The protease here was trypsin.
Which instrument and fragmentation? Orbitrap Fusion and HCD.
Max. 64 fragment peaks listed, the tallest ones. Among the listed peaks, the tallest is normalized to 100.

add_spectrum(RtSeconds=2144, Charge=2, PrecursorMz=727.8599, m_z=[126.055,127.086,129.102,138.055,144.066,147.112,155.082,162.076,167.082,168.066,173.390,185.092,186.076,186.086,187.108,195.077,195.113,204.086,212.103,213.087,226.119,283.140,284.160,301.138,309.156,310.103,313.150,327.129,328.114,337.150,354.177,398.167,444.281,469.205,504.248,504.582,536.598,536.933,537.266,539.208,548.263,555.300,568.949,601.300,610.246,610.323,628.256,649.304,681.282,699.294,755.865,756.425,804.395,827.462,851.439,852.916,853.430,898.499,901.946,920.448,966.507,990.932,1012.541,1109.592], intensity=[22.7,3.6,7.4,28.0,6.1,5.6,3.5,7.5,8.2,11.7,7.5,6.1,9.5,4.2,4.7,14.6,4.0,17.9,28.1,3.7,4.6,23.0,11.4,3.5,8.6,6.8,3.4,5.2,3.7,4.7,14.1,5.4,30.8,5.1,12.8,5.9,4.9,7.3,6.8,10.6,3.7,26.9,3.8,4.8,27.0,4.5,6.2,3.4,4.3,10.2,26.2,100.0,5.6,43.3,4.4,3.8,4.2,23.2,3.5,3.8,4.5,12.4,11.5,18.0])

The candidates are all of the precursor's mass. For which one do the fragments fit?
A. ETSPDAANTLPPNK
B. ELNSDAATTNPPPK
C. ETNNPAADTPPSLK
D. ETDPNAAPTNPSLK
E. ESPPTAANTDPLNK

D, peptide ETDPNAAPTNPSLK. The b and y ion matches total 1 for A, 1 for B, 2 for C, 10 for D and 1 for E.

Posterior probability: 0.99
Assigned peaks: 147.112 (y1) | 444.281 (y4) | 756.425 (y7) | 827.462 (y8) | 898.499 (y9) | 1012.541 (y10) | 1109.592 (y11) | 555.300 (y11²⁺) | 628.256 (b6) | 699.294 (b7) | 129.102 (y1-H2O) | 213.087 (b2-H2O) | 328.114 (b3-H2O) | 539.208 (b5-H2O) | 610.246 (b6-H2O) | 681.282 (b7-H2O) | 167.082 (PS-H2O internal) | 185.092 (PS internal) | 186.086 (NA internal) | 212.103 (PN internal) | 283.140 (PNA internal) | 313.150 (PTN internal) | 327.129 (DPN internal) | 354.177 (PNAA internal) | 398.167 (DPNA internal) | 610.323 (PTNPSL internal)